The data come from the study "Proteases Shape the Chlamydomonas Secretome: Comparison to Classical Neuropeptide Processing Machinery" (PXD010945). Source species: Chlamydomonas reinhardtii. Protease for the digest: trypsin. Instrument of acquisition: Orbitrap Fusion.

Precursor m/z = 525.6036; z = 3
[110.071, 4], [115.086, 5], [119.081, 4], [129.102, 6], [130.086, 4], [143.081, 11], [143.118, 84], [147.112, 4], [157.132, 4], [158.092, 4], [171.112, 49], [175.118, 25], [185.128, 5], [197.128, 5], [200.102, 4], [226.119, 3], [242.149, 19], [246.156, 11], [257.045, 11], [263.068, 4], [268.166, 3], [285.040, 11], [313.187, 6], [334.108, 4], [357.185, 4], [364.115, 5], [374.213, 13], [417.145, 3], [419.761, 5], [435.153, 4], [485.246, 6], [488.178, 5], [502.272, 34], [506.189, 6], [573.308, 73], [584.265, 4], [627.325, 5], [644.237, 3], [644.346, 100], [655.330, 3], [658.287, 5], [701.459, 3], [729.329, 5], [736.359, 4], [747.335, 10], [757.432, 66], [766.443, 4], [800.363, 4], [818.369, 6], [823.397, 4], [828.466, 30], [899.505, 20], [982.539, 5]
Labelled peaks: 175.118 is y1 | 246.156 is y2 | 374.213 is y3 | 502.272 is y4 | 573.308 is y5 | 644.346 is y6 | 757.432 is y7 | 828.466 is y8 | 899.505 is y9 | 171.112 is b2 | 242.149 is b3 | 313.187 is b4 | 747.335 is b8 | 818.369 is b9 | 158.092 is y1-17 | 357.185 is y3-17 | 485.246 is y4-17 | 627.325 is y6-17 | 982.539 is y10-64 | 658.287 is b7-18 | 729.329 is b8-18 | 800.363 is b9-18 | 143.118 is a2 | 115.086 is internal-AA-28 | 143.081 is internal-AA | 157.132 is internal-LA-28 | 185.128 is internal-LA | 200.102 is internal-AQ | 263.068 is internal-DM[Oxidation] | 334.108 is internal-DM[Oxidation]A | 364.115 is internal-TDM[Oxidation] | 435.153 is internal-ATDM[Oxidation]
Best match: GLAATDM[Oxidation]AALAAQQAR (confidence 99%)
PTMs: oxidation on M7
Molecular formula: C64H111N21O23S
Calculated monoisotopic mass: 1573.7882 Da
Error: +0.5 ppm
Intensity explained: 86%
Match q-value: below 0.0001
Protein: NAD(P)-binding domain-containing protein (CHLRE_13g578650v5, A0A2K3D072)
Species: Chlamydomonas reinhardtii